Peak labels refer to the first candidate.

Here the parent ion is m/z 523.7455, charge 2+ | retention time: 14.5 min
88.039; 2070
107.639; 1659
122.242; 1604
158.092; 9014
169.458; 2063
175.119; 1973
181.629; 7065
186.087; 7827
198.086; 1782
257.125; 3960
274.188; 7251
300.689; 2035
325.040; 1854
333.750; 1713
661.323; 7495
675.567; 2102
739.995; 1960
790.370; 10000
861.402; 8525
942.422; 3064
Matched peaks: 88.039 imm(D); 158.092 a2+; 175.119 y1+; 186.087 b2+; 257.125 b3+; 274.188 y2+; 661.323 y6+; 790.370 y7+; 861.402 y8+
Leading candidate: NAAEGNTDVR, 99%
Formula: C40H67N15O18 | Precursor error: -2.3 ppm | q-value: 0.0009 | Protein's organism: Arabidopsis thaliana | Residues the ladder does not order: N1-A2, G5-D8

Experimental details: In terms of species, the sample is from Arabidopsis thaliana. Recorded for this sample: genotype: DCS2 overexpression (YFP tag); treatment: immunoprecipitation bait DCS2 (YFP tag). Enzyme: trypsin. Fragmentation was carried out by HCD, with Orbitrap Fusion as the instrument.